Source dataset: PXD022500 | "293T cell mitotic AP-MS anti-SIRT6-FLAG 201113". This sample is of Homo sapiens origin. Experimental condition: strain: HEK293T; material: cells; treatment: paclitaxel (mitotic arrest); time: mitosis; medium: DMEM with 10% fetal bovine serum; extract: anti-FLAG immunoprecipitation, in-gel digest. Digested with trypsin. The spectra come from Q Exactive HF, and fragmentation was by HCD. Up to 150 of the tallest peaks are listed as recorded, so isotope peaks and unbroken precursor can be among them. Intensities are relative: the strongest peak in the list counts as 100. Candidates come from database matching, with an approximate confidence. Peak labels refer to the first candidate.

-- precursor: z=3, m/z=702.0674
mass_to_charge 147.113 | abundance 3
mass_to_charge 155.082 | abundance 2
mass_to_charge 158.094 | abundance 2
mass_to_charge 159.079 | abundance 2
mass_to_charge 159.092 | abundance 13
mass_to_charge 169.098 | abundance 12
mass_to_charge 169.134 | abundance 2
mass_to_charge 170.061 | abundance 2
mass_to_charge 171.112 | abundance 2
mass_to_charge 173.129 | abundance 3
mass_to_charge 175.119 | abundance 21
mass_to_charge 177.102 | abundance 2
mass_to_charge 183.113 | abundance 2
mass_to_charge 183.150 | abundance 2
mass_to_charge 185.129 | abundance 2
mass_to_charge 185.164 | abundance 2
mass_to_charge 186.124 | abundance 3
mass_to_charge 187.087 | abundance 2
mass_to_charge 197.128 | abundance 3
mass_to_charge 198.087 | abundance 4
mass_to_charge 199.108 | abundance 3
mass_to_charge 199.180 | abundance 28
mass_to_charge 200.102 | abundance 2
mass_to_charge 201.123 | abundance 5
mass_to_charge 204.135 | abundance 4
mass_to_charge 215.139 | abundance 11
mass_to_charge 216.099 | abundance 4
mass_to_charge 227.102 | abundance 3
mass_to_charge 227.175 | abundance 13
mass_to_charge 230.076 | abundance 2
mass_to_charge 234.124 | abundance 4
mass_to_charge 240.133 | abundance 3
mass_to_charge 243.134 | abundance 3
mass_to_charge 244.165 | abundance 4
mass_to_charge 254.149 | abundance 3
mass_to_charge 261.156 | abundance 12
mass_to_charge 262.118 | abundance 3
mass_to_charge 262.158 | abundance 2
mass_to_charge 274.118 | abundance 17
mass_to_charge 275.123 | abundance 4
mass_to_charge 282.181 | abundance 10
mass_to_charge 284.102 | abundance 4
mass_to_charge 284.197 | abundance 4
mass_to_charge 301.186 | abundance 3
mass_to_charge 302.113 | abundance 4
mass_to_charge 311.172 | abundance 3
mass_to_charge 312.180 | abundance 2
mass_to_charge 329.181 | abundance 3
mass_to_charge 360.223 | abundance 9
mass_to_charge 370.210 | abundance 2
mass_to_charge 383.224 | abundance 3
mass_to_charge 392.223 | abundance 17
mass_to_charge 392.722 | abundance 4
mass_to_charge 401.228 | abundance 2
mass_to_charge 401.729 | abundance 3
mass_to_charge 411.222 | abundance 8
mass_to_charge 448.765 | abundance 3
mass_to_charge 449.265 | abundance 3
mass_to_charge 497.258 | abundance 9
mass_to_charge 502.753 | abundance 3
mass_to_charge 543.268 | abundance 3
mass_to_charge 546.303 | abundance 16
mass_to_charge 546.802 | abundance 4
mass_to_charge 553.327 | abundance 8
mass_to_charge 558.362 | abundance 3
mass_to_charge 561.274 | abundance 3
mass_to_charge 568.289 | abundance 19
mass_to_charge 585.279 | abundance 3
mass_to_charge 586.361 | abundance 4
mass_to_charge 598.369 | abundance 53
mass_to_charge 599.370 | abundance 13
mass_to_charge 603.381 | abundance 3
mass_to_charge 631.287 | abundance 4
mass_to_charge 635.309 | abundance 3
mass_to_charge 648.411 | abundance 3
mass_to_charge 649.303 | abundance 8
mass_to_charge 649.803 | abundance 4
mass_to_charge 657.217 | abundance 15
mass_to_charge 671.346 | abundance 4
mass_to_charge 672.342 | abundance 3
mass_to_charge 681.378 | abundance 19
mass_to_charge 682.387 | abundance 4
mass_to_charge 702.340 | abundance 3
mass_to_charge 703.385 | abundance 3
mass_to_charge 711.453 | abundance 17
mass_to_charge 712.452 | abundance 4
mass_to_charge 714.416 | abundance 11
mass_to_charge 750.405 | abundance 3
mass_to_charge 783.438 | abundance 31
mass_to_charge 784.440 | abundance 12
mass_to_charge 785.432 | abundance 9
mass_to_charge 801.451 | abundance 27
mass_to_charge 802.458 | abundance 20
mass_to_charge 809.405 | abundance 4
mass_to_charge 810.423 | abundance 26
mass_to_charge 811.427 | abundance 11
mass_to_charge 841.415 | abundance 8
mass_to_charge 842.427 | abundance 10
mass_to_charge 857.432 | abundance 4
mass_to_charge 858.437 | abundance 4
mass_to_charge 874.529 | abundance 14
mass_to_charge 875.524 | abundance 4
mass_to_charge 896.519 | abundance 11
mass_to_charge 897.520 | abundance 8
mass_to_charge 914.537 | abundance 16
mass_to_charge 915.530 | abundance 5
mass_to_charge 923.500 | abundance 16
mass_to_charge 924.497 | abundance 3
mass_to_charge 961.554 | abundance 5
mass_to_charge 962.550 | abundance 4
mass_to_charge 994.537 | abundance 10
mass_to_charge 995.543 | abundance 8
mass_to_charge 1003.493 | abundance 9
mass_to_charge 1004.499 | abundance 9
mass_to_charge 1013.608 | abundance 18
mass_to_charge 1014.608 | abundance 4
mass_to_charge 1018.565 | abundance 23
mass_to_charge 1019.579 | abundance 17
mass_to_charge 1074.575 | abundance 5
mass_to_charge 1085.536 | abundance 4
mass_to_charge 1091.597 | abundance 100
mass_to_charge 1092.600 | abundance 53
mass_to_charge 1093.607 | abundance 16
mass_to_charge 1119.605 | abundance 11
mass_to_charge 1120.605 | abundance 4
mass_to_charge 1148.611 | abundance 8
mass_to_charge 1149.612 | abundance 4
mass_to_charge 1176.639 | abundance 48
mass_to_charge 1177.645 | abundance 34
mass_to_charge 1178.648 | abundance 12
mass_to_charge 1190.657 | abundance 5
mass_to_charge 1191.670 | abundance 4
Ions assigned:
* 175.119 = y1 +R
* 312.180 = y2 +H
* 497.258 = y4 +NA
* 568.289 = y5 +A
* 681.378 = y6 +I
* 810.423 = y7 +E
* 923.500 = y8 +L
* 994.537 = y9 +A
* 1091.597 = y10 +P
* 546.303 = y10++
* 1190.657 = y11 +V
* 186.124 = b1 +(+57.02)-K
* 586.361 = b5
* 714.416 = b6 +Q
* 801.451 = b7 +S
* 401.228 = b7++
* 914.537 = b8 +I
* 1013.608 = b9 +V
* 158.094 = y1-NH3
* 1074.575 = y10-NH3
* 282.181 = b2-NH3
* 783.438 = b7-H2O
* 392.223 = b7-H2O++
* 896.519 = b8-H2O
* 448.765 = b8-H2O++
* 558.362 = a5
* 169.098 = internal PA
* 169.134 = internal VP-CO
* 173.129 = internal IS-CO
* 183.113 = internal IS-H2O
* 185.129 = internal AL
* 197.128 = internal VP
* 198.087 = internal QS-H2O
* 201.123 = internal IS
* 215.139 = internal LE-CO
* 216.099 = internal QS
* 243.134 = internal LE
* 311.172 = internal SIQ-H2O
* 329.181 = internal SIQ
* 370.210 = internal IANA
* 411.222 = internal PALE
* 392.722 = b7-H2O++ isotope
* 449.265 = b8-H2O++ isotope
* 546.802 = y10++ isotope
* 682.387 = y6 isotope
* 784.440 = b7-H2O isotope
* 802.458 = b7 isotope
* 811.427 = y7 isotope
* 897.520 = b8-H2O isotope
* 924.497 = y8 isotope
* 995.543 = y9 isotope
* 1014.608 = b9 isotope
* 1092.600 = y10 isotope
* 1093.607 = y10 2nd isotope
* 1191.670 = y11 isotope
Putative peptide: (+57.02)-KISSIQSIVPALEIANAHR [65%]; or K(+57.02)ISSIQSIVPALEIANAHR [25%]
The peaks do not settle the modification site.
Source protein: 60 kDa heat shock protein, mitochondrial (HSPD1, P10809) | Residues: 250-268 | Protein's organism: Homo sapiens | Precursor neutral mass: 2103.180 Da